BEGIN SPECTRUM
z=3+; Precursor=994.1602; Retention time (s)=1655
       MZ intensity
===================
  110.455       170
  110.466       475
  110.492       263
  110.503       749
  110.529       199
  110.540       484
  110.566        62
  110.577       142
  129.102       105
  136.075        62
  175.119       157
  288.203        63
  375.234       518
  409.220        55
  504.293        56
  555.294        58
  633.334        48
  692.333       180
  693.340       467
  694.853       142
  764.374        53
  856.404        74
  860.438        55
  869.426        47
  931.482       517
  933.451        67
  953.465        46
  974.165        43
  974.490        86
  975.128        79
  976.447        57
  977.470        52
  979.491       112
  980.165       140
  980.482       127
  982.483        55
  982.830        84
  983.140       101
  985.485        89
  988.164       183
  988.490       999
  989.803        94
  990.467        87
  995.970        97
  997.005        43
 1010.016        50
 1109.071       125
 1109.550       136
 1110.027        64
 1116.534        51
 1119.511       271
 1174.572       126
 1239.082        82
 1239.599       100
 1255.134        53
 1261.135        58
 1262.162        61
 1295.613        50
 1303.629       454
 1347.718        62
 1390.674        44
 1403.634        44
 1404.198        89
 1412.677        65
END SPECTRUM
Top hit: IAYREMPEELRGKYQYYTQADLSR 0.90
Elemental formula: C132H202N36O41S | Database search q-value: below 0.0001 | Protein match: ADP-L-glycero-D-manno-heptose-6-epimerase (hldD, B2UQ57) | Neutral mass: 2979.459 Da | Stretches of unproven order: I1-R4, P7-E8, L10-R11, G12-Q15, Y17-D21, L22-S23
Peak annotations: 136.08: imm(Y), 175.12: y_1, 375.23: y_3, 504.29: b_4, 633.33: b_5, 694.85: b_11++, 764.37: b_6, 860.44: b_14-NH3++, 931.48: y_15++, 953.47: y_8, 988.16: precursor-H2O+++, 988.49: precursor-NH3+++, 990.47: b_8, 1116.53: y_9, 1119.51: b_9, 1174.57: y_19++, 1239.08: y_20++, 1303.63: b_21++

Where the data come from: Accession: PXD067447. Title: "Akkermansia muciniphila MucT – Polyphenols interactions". This one is from Akkermansia muciniphila ATCC BAA-835. Experimental condition: strain: MucT (ATCC BAA-835); material: cells; medium: basal medium; treatment: vehicle control; time: 21 h. The peptides come from proteins digested with trypsin. Instrument: Orbitrap Exploris 480; fragmentation: HCD.